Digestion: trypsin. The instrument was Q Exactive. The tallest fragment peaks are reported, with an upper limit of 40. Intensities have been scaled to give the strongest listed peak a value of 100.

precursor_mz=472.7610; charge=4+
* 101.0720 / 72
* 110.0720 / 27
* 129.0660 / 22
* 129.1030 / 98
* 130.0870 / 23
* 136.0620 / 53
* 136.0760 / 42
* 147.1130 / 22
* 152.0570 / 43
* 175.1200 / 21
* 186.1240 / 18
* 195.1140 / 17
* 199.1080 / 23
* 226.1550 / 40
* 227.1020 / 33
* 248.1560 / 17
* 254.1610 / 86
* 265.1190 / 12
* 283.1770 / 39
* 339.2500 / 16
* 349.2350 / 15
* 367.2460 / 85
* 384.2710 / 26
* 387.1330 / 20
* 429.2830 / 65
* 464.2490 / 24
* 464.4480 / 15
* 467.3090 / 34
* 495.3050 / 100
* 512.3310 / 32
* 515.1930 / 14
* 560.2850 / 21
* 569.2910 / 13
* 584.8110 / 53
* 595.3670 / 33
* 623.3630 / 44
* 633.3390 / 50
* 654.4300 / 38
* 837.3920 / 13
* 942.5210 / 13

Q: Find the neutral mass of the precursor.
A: With 1.00728 as the proton mass, (m/z − 1.00728) × 4 = 1887.015 Da.

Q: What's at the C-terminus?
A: K = lysine.

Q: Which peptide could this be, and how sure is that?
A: RPIQQPPEC[+57.0215]QPKPGKK [firm]

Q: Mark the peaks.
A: 147.1130 -> y1, 429.2830 -> y4, 654.4300 -> y6, 942.5210 -> y8, 584.8110 -> y10++, 633.3390 -> y11++, 254.1610 -> b2, 367.2460 -> b3, 495.3050 -> b4, 248.1560 -> b4++, 623.3630 -> b5, 129.1030 -> y1-H2O, 130.0870 -> y1-NH3, 349.2350 -> b3-H2O, 175.1200 -> b3-H2O++, 339.2500 -> a3, 467.3090 -> a4, 595.3670 -> a5, 186.1240 -> internal GK, 195.1140 -> internal PP, 199.1080 -> internal PE-CO, 226.1550 -> internal PK, 227.1020 -> internal PE, 283.1770 -> internal KPG, 387.1330 -> internal PEC[+57.0215], 515.1930 -> internal PEC[+57.0215]Q, 101.0720 -> imm. Q

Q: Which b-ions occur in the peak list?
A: b2, b3, b4 and b5.

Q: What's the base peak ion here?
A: m/z 495.3050 represents b4, namely the first 4 residues (RPIQ), charge 1+.